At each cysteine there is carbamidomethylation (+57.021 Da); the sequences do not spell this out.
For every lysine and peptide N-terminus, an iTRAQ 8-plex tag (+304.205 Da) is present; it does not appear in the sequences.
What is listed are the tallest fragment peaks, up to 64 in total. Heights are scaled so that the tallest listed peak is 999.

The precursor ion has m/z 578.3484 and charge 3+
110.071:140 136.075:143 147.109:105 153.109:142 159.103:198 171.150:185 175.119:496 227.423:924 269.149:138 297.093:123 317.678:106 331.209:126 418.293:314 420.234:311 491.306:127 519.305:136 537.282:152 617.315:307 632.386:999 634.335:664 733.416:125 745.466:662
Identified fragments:
  175.12 y1 +R
  537.28 y4 +PQH
  269.15 y4²⁺
  634.34 y5 +P
  317.68 y5²⁺
  733.42 y6 +V
  418.29 b1 +L
  632.39 b3 +VD
  745.47 b4 +I
  617.32 y5-NH3
  110.07 Imm-H
Top hit: LVDIIAAVPPQHR - secure, 99%
Modifications: only the fixed ones
Molecular formula: C72[13C]7H133N22[15N]O20
Calculated mass: 1732.0302 Da
Bonds covered: 7 of 12
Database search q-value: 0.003
Neutral mass: 1732.023 Da

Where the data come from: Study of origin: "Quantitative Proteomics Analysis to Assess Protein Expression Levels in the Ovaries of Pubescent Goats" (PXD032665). Sampled organism(s): Capra hircus. Experimental condition: strain: Anhui white goat; material: ovary; itraq mix: prepubertal and pubertal ovaries. Proteins were cut into peptides with trypsin. Acquired on Q Exactive HF.